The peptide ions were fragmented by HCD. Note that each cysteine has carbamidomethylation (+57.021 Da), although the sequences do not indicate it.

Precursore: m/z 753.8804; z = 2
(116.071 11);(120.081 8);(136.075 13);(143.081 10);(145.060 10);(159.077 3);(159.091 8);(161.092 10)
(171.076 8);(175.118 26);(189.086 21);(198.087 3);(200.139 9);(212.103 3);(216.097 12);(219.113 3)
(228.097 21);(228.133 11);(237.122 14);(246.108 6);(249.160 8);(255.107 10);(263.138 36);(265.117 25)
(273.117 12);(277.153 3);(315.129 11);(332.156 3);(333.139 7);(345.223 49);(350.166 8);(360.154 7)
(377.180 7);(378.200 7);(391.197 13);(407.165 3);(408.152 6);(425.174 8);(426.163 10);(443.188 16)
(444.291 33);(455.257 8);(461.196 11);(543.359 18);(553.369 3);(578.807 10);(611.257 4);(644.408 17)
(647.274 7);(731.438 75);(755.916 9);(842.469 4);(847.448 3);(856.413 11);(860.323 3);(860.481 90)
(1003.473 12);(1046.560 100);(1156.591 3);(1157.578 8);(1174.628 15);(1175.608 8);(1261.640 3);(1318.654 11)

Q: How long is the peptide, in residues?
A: A total of 14 residues.

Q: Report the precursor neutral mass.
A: The calculation (m/z − 1.00728) × 2 returns 1505.746 Da.

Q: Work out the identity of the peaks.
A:
- 175.12: y1
- 345.22: y3
- 444.29: y4
- 543.36: y5
- 644.41: y6
- 731.44: y7
- 860.48: y8
- 1046.56: y9
- 1261.64: y11
- 189.09: b2
- 246.11: b3
- 333.14: b4
- 461.20: b5
- 647.27: b6
- 842.47: y8-H2O
- 578.81: y10-H2O++
- 171.08: b2-H2O
- 228.10: b3-H2O
- 315.13: b4-H2O
- 443.19: b5-H2O
- 161.09: a2
- 145.06: GS internal
- 159.08: TG internal
- 198.09: SQ-H2O internal
- 216.10: SQ internal
- 255.11: GSQ-H2O internal
- 273.12: GSQ internal
- 159.09: imm(W)

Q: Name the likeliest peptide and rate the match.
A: STGSQWESTVVGLR
Certainty: very strong

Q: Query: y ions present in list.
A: y1, y3, y4, y5, y6, y7, y8, y9 and y11.

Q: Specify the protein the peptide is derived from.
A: Protein HIRA (HIRA, P54198), residues 969 to 982.

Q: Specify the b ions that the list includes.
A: b2, b3, b4, b5 and b6.

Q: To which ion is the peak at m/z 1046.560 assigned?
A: The signal at m/z 1046.560 corresponds to y9, namely the last 9 residues (WESTVVGLR), charge 1+.